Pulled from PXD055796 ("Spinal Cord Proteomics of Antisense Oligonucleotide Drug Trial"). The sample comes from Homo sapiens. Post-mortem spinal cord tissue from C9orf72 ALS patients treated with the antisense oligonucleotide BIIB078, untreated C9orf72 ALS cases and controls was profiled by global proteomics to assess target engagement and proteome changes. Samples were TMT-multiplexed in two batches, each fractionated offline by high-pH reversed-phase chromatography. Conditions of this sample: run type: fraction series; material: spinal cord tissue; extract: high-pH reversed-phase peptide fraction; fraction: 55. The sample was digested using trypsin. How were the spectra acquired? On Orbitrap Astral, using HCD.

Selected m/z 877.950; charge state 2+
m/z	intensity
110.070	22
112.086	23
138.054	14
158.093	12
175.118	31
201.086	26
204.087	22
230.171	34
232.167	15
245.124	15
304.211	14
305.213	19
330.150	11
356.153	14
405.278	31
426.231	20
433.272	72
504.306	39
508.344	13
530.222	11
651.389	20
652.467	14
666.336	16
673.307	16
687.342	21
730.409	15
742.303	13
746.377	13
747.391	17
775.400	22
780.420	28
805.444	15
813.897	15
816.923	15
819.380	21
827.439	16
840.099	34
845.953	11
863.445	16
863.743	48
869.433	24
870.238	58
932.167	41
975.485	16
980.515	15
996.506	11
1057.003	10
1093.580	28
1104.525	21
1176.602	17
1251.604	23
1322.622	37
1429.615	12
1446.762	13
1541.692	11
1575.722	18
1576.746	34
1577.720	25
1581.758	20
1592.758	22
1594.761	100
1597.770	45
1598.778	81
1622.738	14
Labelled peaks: 175.118 [y1+], 775.400 [y7+], 975.485 [y9+], 1104.525 [y10+], 1251.604 [y11+], 1322.622 [y12+], 433.272 [b1+], 504.306 [b2+], 651.389 [b3+], 780.420 [b4+], 980.515 [b6+], 1093.580 [b7+], 158.093 [y1-NH3+], 245.124 [y2-NH3+], 405.278 [a1+], 869.433 [parent-NH3++], 112.086 [R-NH3 immonium], 305.213 [whole tag]
Proposed sequence: (+304.21)-QAFEAELSANQSR [almost certain]
PTMs: a TMTpro tag on the N-terminus
Formula: C68[13C]7H120N20[15N]2O26
Monoisotopic mass: 1753.8920 Da
Matched intensity: 31%
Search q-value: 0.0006
Protein: Spectrin alpha chain, non-erythrocytic 1 (SPTAN1, Q13813)
Organism: Homo sapiens
Neutral mass: 1753.885 Da
Peptide ends: one end was not made by the enzyme
Order not fixed by the main ion series: A5-E6, S8-S12